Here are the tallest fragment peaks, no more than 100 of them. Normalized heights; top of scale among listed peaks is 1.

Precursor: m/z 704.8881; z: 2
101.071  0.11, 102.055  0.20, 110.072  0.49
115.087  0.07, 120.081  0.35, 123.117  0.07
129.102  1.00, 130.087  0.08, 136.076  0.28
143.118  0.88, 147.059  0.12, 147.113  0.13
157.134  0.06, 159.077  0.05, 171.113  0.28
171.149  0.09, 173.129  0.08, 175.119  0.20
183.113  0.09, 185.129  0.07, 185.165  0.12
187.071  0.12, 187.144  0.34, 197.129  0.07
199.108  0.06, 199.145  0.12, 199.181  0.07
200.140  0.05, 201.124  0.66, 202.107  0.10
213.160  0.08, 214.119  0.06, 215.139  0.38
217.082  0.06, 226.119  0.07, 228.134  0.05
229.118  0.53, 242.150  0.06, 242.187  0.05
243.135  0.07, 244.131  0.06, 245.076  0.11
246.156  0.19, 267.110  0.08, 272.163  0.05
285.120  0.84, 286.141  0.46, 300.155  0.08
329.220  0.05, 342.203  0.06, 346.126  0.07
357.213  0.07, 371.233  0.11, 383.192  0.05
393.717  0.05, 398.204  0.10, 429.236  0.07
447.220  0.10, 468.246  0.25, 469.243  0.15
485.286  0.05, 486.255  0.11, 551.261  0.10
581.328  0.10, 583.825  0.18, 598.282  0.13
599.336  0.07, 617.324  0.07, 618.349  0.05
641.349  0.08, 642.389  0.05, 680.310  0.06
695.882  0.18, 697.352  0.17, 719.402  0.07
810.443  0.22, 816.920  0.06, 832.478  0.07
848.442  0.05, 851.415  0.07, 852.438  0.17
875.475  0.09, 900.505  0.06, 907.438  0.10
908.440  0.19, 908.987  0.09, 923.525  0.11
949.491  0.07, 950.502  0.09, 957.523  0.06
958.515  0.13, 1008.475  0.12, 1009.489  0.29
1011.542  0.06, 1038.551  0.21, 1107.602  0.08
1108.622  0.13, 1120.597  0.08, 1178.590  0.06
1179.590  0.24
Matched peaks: [(285.120, "y2"), (110.072, "imm H"), (215.139, "a2"), (468.246, "b4-H2O"), (810.443, "y7"), (1038.551, "y9"), (102.055, "a1"), (695.882, "precursor-H2O²⁺"), (583.825, "y10²⁺"), (697.352, "y6"), (469.243, "y4"), (598.282, "y5"), (371.233, "b3"), (486.255, "b4"), (923.525, "y8"), (581.328, "b5-H2O"), (398.204, "y3"), (300.155, "internal-VEA"), (267.110, "y2-H2O"), (243.135, "b2"), (599.336, "b5"), (357.213, "internal-LKD"), (342.203, "internal-DIL")]
First choice: ELKDILVEAIHE
Est. probability: 0.99
PTMs: none
Formula: C63H105N15O21
Intensity explained: 29%
Bond coverage: 9 of 11
Species: Ectocarpus siliculosus
Precursor neutral mass: 1407.762 Da

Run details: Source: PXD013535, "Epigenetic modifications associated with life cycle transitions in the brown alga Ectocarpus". Species sampled: Ectocarpus siliculosus. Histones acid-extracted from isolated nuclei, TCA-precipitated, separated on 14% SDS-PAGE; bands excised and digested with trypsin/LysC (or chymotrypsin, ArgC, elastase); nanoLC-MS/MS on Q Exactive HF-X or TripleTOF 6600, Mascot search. Conditions of this sample: strain: Ec32; material: histones from isolated nuclei; extract: acid-extracted histones, SDS-PAGE gel band, protease digest. The proteins were cleaved with trypsin. Instrument used: Q Exactive HF-X. Fragmentation used: HCD.